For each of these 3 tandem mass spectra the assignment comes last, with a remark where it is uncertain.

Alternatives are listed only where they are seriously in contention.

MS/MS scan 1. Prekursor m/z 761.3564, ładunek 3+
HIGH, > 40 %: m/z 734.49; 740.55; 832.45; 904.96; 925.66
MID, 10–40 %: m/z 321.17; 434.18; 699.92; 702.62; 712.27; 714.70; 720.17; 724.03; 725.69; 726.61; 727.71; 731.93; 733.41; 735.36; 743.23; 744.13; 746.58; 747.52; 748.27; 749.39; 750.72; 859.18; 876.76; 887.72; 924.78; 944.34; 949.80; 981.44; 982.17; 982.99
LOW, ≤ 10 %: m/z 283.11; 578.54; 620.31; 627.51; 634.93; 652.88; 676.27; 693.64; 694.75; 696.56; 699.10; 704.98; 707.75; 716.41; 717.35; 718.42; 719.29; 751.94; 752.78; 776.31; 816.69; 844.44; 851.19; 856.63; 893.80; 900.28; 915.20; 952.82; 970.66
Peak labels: 733.41 b5, 434.18 b3, 981.44 y15++ or b15-H2O++, 321.17 b2, 620.31 b4, 699.10 b10++
Candidates, best first:
1. C[Carbamidomethyl]C[Carbamidomethyl]LWIQDLC[Carbamidomethyl]M[Oxidation]DLQNLKR: fairly high, 90%
Precursor mass error: -0.1 ppm
Bond coverage: 5 of 16
Organism: Mus musculus
Measured neutral mass: 2281.047 Da

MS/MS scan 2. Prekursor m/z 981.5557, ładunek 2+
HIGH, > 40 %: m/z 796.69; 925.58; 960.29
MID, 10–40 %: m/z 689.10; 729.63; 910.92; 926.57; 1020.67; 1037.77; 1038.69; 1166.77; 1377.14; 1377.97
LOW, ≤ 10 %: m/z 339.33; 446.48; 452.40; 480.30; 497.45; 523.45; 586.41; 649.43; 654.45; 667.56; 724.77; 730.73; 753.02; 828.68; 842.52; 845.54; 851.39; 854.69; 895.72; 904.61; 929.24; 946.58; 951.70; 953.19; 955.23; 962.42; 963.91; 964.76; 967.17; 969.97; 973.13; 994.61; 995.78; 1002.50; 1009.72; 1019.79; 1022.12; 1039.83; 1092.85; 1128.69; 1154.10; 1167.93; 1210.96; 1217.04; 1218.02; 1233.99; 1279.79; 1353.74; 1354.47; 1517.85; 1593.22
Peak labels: -
Candidates, best first: no peptide assigned
Measured neutral mass: 1961.097 Da

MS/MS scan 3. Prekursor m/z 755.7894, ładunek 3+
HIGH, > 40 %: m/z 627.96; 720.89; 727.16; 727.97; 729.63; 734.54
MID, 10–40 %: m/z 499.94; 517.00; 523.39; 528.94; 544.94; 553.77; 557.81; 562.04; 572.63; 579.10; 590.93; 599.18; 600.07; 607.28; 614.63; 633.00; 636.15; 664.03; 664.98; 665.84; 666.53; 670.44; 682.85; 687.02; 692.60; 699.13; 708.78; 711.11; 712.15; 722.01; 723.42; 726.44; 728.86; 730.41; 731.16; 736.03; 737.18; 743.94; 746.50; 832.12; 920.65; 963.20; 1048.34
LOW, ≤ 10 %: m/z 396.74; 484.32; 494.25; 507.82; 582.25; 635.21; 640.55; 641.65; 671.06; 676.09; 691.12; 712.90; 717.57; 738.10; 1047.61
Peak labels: -
Candidates, best first: none found
Measured neutral mass: 2264.346 Da

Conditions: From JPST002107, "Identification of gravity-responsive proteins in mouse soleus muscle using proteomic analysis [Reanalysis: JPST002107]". The biological material was derived from Mus musculus. The enzyme used for digestion was trypsin. The spectra come from LTQ Orbitrap Elite, and fragmentation was by CID. The fragment scans are low resolution (about ±0.5 m/z).